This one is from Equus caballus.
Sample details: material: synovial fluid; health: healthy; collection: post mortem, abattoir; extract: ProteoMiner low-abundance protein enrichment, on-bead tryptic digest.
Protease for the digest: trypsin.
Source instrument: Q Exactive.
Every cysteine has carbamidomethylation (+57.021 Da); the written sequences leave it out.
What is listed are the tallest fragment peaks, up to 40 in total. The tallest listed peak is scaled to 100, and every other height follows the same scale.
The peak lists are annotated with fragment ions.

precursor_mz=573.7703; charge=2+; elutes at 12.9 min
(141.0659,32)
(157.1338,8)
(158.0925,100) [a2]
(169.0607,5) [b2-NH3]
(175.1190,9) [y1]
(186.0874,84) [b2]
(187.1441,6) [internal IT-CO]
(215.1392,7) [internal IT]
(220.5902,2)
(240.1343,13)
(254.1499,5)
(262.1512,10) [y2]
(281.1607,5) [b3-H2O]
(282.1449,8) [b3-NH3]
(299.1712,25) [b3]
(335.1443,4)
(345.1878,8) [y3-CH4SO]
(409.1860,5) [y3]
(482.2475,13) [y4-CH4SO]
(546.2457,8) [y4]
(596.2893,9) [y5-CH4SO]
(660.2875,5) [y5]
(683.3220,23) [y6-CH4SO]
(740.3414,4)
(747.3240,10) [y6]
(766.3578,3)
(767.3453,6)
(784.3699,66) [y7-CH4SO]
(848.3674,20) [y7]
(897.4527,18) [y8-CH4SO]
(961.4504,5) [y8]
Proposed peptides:
1) NAITSNHM(+15.99)SR (prob. 99%)
PTMs: oxidation on M8
Elemental formula: C44H75N17O17S
Theoretical neutral mass: 1145.5248 Da
Precursor error: +1.1 ppm
Matched intensity: 85%
Bonds covered: 8 of 9
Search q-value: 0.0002
Protein match: Complement factor H (CFH, F6ZQ77)
Taxon: Equus caballus
Precursor neutral mass: 1145.526 Da